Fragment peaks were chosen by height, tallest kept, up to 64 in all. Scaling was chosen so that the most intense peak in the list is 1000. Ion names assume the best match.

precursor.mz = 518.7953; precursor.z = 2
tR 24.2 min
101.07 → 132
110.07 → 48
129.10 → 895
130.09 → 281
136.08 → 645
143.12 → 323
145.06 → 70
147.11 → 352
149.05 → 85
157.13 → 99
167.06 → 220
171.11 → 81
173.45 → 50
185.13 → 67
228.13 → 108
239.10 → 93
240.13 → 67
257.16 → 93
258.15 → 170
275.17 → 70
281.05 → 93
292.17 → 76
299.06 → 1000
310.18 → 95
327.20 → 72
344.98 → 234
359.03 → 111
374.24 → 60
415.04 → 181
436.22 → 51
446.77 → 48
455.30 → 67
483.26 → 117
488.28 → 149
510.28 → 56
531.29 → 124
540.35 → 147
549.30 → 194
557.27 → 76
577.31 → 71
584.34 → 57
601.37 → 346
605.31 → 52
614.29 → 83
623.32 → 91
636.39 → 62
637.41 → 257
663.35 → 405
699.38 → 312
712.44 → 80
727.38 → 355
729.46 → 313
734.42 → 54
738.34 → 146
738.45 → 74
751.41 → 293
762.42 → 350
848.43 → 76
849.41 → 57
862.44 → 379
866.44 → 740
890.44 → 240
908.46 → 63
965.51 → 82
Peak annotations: {"147.11": "y1 +K", "275.17": "y2 +Q", "374.24": "y3 +V", "488.28": "y4 +N", "601.37": "y5 +I", "729.46": "y6 +K", "446.77": "y7²⁺ +Y", "145.06": "b2 +SG", "436.22": "b4 +YK", "549.30": "b5 +I", "663.35": "b6 +N", "762.42": "b7 +V", "129.10": "y1-H2O", "130.09": "y1-NH3", "257.16": "y2-H2O", "258.15": "y2-NH3", "584.34": "y5-NH3", "712.44": "y6-NH3", "531.29": "b5-H2O", "734.42": "a7", "510.28": "precursor-NH3²⁺", "327.20": "internal-INV", "455.30": "internal-KINV", "101.07": "imm Q", "136.08": "imm Y"}
Interpretation: SGYKINVQK
Confidence in the match: very strong
Could also be: nothing close
Elemental formula: C46H77N13O14
Error: +4.6 ppm
Share of listed intensity explained: 43%
Bonds covered: 7 of 8
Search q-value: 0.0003
Measured neutral mass: 1035.576 Da
Residues the ladder does not order: S1-G2
Looks chimeric with: AVDDRGLYK [z=2] - b2 171.11, y2 310.18, b5 557.27, b6 614.29, y5 636.39, b7 727.38, y6 751.41, y7 866.44, b8 890.44, y8 965.51

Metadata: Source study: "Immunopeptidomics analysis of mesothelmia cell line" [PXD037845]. The specimen is from Homo sapiens. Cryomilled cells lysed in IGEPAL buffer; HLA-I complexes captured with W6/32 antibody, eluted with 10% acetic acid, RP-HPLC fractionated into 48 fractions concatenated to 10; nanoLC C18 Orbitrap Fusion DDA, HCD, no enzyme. Keep in mind that nobody digested this sample with a protease before measuring it. Spectra from Orbitrap Fusion.